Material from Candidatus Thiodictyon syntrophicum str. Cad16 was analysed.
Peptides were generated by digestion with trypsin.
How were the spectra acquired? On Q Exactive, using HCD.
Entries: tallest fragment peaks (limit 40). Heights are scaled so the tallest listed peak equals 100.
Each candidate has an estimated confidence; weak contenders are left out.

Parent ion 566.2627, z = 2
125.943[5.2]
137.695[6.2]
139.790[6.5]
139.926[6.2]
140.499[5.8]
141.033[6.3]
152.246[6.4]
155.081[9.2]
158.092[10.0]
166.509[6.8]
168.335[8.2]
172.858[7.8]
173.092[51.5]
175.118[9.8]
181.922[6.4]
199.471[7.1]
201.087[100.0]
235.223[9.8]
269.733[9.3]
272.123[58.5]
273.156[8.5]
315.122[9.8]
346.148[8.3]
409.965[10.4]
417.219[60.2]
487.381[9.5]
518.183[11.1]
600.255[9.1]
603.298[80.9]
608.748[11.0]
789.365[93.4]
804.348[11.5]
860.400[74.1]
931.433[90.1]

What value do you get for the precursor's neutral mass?
Neutral mass: 1130.511 Da; formula: (m/z − 1.00728) × 2.

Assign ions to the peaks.
158.092: y1-NH3; 173.092: a2; 175.118: y1; 201.087: b2; 272.123: b3; 417.219: y4; 603.298: y5; 789.365: y7; 860.400: y8; 931.433: y9

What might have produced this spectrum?
AEAAGEWGANR, 0.99

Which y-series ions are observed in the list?
y1, y4, y5, y7, y8 and y9.

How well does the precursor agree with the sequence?
Error +0.3 ppm vs. calculated m/z 566.2625.

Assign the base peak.
At m/z 201.087: b2, corresponding to the first 2 residues (AE), charge 1+.